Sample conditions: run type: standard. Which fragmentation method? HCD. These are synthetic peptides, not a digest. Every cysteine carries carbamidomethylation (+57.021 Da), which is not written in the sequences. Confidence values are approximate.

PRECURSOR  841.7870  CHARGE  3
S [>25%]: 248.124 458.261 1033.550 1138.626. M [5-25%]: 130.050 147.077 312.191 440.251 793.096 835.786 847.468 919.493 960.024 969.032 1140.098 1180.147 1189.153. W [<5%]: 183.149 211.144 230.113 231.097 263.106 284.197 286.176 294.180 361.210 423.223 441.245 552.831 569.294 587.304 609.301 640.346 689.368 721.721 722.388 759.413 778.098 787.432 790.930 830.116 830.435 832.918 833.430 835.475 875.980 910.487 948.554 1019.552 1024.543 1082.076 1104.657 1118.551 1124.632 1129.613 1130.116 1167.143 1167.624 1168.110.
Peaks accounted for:
130.05,y1-17
147.08,y1
183.15,internal-PL-28
211.14,internal-PL
230.11,b2
231.10,y2-17
248.12,y2
294.18,internal-PLT-18
312.19,internal-PLT
361.21,y3
440.25,y4-18
458.26,y4
552.83,b9^2
569.29,y5-18
587.30,y5
609.30,b5
722.39,b6
790.93,b13^2
830.44,y8
835.48,b7
835.79,precursor-18^3
847.47,b14^2
875.98,b15^2
910.49,b16-18^2
919.49,b16^2
948.55,b8
960.02,b17-18^2
969.03,b17^2
1024.54,b18-18^2
1033.55,b18^2
1082.08,b19^2
1104.66,b9
1129.61,b20-18^2
1130.12,b20-17^2
1138.63,b20^2
1180.15,b21-18^2
1189.15,b21^2
Peptide matches:
1. TQLEHILLRPDTYIGSVEPLTQ 0.99
Mods: none | Chemical formula: C113H183N29O36 | Monoisotopic mass: 2522.3381 Da | Bonds covered: 15 of 21 | Observed mass: 2522.339 Da | Order not shown by the fragments: T1-Q2, L3-H5, P10-Y13